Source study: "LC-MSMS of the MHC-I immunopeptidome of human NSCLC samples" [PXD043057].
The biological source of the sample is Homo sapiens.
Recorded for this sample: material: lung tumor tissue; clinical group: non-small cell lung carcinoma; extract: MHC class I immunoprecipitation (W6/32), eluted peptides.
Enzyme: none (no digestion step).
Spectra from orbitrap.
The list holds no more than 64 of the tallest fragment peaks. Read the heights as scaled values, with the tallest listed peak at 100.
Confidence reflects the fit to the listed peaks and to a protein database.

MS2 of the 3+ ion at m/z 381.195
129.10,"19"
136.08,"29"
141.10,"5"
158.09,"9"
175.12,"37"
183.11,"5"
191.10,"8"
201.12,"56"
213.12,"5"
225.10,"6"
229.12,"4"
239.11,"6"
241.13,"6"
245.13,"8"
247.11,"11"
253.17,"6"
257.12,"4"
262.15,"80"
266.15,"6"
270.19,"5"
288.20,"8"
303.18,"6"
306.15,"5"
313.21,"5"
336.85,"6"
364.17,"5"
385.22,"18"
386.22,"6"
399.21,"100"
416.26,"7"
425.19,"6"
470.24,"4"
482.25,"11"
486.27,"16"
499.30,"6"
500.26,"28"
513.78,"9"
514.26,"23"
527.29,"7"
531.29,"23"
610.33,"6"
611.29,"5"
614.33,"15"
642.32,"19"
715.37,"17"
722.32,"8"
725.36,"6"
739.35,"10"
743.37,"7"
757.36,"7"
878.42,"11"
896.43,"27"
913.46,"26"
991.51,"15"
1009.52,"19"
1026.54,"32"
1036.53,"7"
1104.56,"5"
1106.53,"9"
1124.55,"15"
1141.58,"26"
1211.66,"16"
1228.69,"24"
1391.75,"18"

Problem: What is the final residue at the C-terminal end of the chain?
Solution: Arginine, i.e. R.

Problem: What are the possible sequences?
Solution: DLREQTHSR - 99%

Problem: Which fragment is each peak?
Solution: {"399.21": "y3", "262.15": "y2", "201.12": "a2", "175.12": "y1", "1026.54": "y8", "500.26": "y4", "896.43": "y7-NH3", "913.46": "y7", "1141.58": "p", "514.26": "b4", "642.32": "b5", "1009.52": "y8-NH3", "385.22": "b3", "715.37": "a6", "486.27": "a4", "614.33": "a5", "482.25": "y4-H2O", "739.35": "y6-H2O", "513.78": "y8++", "158.09": "y1-NH3", "245.13": "y2-NH3", "191.10": "y3-H2O++", "757.36": "y6", "527.29": "int(LREQ)", "743.37": "b6", "725.36": "b6-H2O", "239.11": "int(TH)", "225.10": "int(HS)", "270.19": "int(LR)", "611.29": "y5-NH3", "306.15": "y5-NH3++", "229.12": "b2"}

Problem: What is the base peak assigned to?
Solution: That's y3 at m/z 399.21, in other words the last 3 residues (HSR), charge 1+.

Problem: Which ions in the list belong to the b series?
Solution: b2, b3, b4, b5 and b6.

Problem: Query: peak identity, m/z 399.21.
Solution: Ion y3 is the peak at m/z 399.21: the last 3 residues (HSR), charge 1+.